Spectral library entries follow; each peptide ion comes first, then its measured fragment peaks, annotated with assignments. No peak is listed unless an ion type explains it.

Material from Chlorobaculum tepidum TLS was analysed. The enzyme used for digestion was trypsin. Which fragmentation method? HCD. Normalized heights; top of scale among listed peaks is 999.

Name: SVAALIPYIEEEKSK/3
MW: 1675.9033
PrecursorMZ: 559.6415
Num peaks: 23
185.128 72 internal AL
187.107 304 b2+
211.144 129 internal IP
215.139 32 internal IE-CO
233.128 101 internal PY-CO
234.144 56 y2+
243.133 47 internal IE
256.165 476 internal AAL
258.145 148 b3+
261.123 97 internal PY
374.208 49 internal IPY
424.254 36 b5-H2O+
491.279 39 y4+
503.249 58 internal PYIE
561.787 338 y9++
618.323 35 y10++
620.326 42 y5+
749.367 156 y6+
761.333 111 internal PYIEEE
862.450 144 y7+
1025.513 124 y8+
1104.556 41 y9-H2O+
1122.567 999 y9+
Chance of being right: 99%

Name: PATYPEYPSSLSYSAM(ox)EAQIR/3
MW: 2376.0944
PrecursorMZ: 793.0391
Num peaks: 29
199.107 90 internal PE-CO
200.103 112 internal AQ
227.103 342 internal PE
252.134 242 b3-H2O+
270.145 438 b3+
288.204 240 y2+
362.169 108 internal TYP
390.168 334 internal YPE
405.215 287 a4+
415.197 277 b4-H2O+
433.210 310 b4+
487.300 552 y4+
616.342 500 y5+
641.294 158 b6-H2O+
659.306 275 b6+
699.380 385 y6-CH4SO+
763.381 380 y6+
770.418 537 y7-CH4SO+
804.359 211 b7-H2O+
822.369 604 b7+
834.415 284 y7+
857.452 999 y8-CH4SO+
921.450 572 y8+
1020.513 432 y9-CH4SO+
1075.482 196 b10-H2O+
1084.516 267 y9+
1107.545 574 y10-CH4SO+
1171.541 245 y10+
1220.633 167 y11-CH4SO+
Chance of being right: 99%

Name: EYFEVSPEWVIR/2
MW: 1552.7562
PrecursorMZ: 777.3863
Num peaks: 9
265.118 685 a2+
293.113 265 b2+
387.271 486 y3+
573.351 264 y4+
799.448 519 y6+
886.479 999 y7+
985.547 401 y8+
1114.599 411 y9+
1261.663 281 y10+
Chance of being right: 99%